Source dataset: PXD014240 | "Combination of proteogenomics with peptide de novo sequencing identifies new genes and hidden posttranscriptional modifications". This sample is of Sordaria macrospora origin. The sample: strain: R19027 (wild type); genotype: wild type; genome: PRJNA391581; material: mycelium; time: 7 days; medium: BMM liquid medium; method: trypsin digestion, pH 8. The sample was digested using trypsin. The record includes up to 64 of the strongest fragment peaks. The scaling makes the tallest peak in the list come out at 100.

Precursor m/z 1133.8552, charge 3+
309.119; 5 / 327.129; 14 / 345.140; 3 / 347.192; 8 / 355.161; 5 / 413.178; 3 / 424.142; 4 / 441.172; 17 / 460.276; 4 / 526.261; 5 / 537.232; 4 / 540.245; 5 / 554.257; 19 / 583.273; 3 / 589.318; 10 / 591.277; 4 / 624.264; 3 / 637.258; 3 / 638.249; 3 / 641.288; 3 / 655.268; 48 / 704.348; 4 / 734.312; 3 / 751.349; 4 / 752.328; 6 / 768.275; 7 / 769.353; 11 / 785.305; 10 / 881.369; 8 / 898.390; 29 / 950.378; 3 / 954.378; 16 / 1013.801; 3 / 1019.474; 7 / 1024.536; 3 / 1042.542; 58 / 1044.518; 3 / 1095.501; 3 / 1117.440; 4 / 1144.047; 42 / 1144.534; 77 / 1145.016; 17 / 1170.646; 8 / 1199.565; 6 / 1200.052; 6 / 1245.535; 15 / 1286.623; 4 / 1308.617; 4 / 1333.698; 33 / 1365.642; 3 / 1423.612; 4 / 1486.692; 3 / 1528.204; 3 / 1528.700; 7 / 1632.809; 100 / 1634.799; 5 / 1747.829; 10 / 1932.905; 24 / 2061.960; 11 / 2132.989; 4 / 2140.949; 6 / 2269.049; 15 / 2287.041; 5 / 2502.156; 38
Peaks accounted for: y_3 (347.192), internal-PGAE (355.161), y_4 (460.276), internal-PQLDE (583.273), y_5 (589.318), internal-PSDYK (591.277), y_6 (704.348), b_7 (785.305), b_8-NH3 (881.369), b_8 (898.390), y_9-H2O (1024.536), y_9 (1042.542), y_20++ (1095.501), y_21++ (1144.047), y_10 (1170.646), y_22-NH3++ (1199.565), y_11 (1333.698), y_14 (1632.809), y_15 (1747.829), y_17 (1932.905), y_18 (2061.960), y_19 (2132.989), y_21-H2O (2269.049), y_21 (2287.041), y_23 (2502.156)
Proposed peptide: (carb)-STNPNNNISQPGAEGQDPSDYKPQLDEIAEK [low]
Observed mass: 3398.544 Da